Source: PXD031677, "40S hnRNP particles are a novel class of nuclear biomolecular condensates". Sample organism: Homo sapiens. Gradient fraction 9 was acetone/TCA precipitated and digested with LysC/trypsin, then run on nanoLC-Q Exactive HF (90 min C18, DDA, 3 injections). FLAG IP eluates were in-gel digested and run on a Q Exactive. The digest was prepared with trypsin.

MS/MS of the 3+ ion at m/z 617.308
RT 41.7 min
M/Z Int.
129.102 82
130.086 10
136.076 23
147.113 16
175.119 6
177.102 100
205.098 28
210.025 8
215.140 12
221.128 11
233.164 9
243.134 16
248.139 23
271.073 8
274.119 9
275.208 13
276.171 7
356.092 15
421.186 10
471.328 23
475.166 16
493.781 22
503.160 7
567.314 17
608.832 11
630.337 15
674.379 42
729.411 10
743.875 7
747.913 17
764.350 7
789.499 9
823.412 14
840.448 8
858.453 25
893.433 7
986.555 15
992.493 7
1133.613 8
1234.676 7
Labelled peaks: y1-18 = 129.102, y1-17 = 130.086, y1 = 147.113, a2 = 177.102, b2 = 205.098, IT internal = 215.140, y2 = 275.208, FK internal = 276.171, b3 = 356.092, y4 = 471.328, a4 = 475.166, y8^2 = 493.781, b4 = 503.160, y9^2 = 567.314, y10-18^2 = 608.832, y11^2 = 674.379, y6 = 729.411, y12^2 = 747.913, y13^2 = 823.412, y7-18 = 840.448, y7 = 858.453, y8 = 986.555, y9 = 1133.613, y10 = 1234.676
Sequences that fit:
#1 GFC[Trioxidation]FITFKEEEPVKK (90%)
PTMs: trioxidation on C3
Formula: C85H128N18O26S
Cleavages seen: 11 of 14
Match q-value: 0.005
Source protein: Heterogeneous nuclear ribonucleoprotein D0 (HNRNPD, Q14103)
Organism: Homo sapiens